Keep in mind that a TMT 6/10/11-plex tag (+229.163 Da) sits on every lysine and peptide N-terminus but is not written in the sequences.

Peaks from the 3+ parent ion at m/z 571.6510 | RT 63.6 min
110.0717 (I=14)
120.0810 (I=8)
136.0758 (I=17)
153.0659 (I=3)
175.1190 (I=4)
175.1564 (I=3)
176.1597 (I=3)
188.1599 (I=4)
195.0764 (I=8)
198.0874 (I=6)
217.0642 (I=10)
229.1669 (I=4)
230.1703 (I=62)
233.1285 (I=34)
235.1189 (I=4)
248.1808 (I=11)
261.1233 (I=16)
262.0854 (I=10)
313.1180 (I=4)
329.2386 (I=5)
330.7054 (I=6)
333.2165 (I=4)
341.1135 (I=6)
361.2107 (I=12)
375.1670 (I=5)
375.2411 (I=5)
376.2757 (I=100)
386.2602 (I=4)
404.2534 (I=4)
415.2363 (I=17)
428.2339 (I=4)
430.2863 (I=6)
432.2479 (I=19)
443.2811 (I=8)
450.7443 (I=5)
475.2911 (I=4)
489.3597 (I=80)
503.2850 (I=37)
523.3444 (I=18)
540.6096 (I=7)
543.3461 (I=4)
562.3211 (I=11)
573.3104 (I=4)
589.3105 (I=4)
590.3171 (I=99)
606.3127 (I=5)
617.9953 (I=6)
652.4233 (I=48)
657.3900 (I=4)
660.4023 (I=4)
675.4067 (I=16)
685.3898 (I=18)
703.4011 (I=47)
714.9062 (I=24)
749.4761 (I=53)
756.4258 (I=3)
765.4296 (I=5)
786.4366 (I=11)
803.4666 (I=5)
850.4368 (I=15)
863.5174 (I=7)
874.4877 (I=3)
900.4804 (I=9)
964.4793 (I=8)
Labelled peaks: 376.2757: y1 +K, 489.3597: y2 +I, 652.4233: y3 +Y, 749.4761: y4 +P, 375.2411: y4^2, 863.5174: y5 +N, 562.3211: y7^2 +IM[Oxidation], 361.2107: b1 +M, 432.2479: b2 +A, 503.2850: b3 +A, 590.3171: b4 +S, 703.4011: b5 +I, 850.4368: b6 +M[Oxidation], 964.4793: b7 +N, 685.3898: b5-H2O, 786.4366: b6-CH4SO, 900.4804: b7-CH4SO, 333.2165: a1, 404.2534: a2, 475.2911: a3, 675.4067: a5, 233.1285: internal IM[Oxidation]-CO, 261.1233: internal IM[Oxidation], 262.0854: internal M[Oxidation]N, 375.1670: internal IM[Oxidation]N, 136.0758: Y immonium, 230.1703: whole tag
Peptide matches:
- MAASIM[Oxidation]NPYIK (confidence 99%)
PTMs: oxidation on M6 | Error: -5.5 ppm | Matched intensity: 75% | Backbone bonds with an ion: 10 of 10 | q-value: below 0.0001 | Source protein: ATP synthase peripheral stalk subunit OSCP, mitochondrial (ATP5PO, A0A9L0SXV8) | Location: 88-98 | Protein's organism: Equus caballus

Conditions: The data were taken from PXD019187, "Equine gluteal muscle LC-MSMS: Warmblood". The specimen is from Equus caballus. The study asks which molecular changes drive myofibrillar myopathy (MFM) in Warmblood horses. Gluteus medius biopsies from 5 MFM and 4 control Warmblood horses were profiled by TMT10 quantitative proteomics alongside a separate mRNA-seq dataset. The digesting enzyme was trypsin. Spectra from Q Exactive HF.